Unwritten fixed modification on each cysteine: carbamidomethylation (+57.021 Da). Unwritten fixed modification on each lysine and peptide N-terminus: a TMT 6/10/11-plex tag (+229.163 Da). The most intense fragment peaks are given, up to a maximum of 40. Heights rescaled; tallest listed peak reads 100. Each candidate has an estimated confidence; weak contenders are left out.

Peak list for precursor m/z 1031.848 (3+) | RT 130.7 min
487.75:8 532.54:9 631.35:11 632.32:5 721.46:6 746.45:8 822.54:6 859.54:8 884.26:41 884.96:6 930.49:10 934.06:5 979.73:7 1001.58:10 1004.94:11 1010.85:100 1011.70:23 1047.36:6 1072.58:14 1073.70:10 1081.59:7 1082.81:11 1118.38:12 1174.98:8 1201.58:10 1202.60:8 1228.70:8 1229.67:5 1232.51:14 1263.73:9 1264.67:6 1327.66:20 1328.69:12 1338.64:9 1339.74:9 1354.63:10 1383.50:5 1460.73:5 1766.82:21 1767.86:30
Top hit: VSASFTSTAM[+15.9949]VPETTHEAAAIDEDVLR, probability 99%
Modifications: oxidation on M10 | Chemical formula: C129[13C]4H214N33[15N]O48S | Monoisotopic mass: 3092.5175 Da | Explained intensity: 57% | Cleavages seen: 15 of 26 | From protein: RING-type E3 ubiquitin-protein ligase PPIL2 (PPIL2, Q13356) | Species: Homo sapiens | Measured neutral mass: 3092.522 Da
Identified fragments:
884.26  y16++
1766.82  y16
1327.66  b11
1072.58  y10
1232.51  b22++
1328.69  b11 M+1
1118.38  b20++
631.35  y5
1082.81  b19++
1201.58  y11
1073.70  y10 M+1
930.49  y8
1354.63  b24++
1001.58  y9
1338.64  y12
746.45  y6
1228.70  b10
1174.98  b21++
859.54  y7
1202.60  y11 M+1
1081.59  b9
822.54  b6
1047.36  b18++
721.46  b5
1229.67  b10 M+1
1383.50  y26++
632.32  y5 M+1

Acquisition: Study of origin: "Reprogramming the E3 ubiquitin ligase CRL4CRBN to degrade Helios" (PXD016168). Species: Homo sapiens. Recorded for this sample: run type: fraction series; strain: Jurkat; material: cells; health: T-cell acute lymphoblastic leukemia cell line; time: 4 hours; tmt channels: vehicle (DMSO) x3, ALV1 1 µM, ALV2 1 µM; fraction: 9. The digesting enzyme was trypsin. Mass spectrometer: Orbitrap Fusion Lumos. Fragmentation method: CID. MS2 resolution: low (0.5 m/z tolerance).